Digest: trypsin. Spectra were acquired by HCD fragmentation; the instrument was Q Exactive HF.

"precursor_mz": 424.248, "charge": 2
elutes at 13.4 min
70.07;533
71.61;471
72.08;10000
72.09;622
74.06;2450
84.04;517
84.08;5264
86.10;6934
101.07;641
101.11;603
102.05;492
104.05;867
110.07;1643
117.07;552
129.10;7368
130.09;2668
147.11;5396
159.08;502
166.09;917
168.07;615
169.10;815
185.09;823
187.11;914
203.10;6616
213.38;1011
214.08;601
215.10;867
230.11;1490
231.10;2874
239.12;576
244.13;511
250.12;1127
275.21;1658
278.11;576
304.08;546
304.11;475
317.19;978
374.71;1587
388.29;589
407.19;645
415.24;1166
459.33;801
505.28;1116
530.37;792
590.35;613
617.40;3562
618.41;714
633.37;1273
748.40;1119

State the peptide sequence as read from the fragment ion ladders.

Precursor m/z 424.248, charge 2+, neutral mass 846.481 Da.

For the y series, read from the C-terminus and start from water plus a proton (19.018):
y1 147.11: +128.09 = K
y2 275.21: +128.10 = K
y3 388.29: +113.08 = L/I
y4 459.33: +71.04 = A
y5 530.37: +71.04 = A
y6 617.40: +87.03 = S
Difference between MH+ and the last y ion: 230.09 = a mass that would fit E + T

What the steps support is <230.09>SAALKK; they leave the rest open. Any L could be I.

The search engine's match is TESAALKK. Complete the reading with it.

230.09 = TE (calculated 230.090)
Whole peptide: calculated 846.481 Da, measured 846.481.

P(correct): 99%
Fragment assignments: {"y_1-H2O": 129.10, "immonium L/I": 86.10, "a_2": 203.10, "y_1": 147.11, "immonium K-NH3": 84.08, "y_6": 617.40, "b_2": 231.10, "y_1-NH3": 130.09, "a_1": 74.06, "y_2": 275.21, "int. SAA": 230.11, "precursor-H2O^2": 415.24, "y_4": 459.33, "y_5": 530.37, "immonium K": 101.11, "y_3": 388.29, "immonium E-H2O": 84.04, "int. SA": 159.08, "immonium E": 102.05}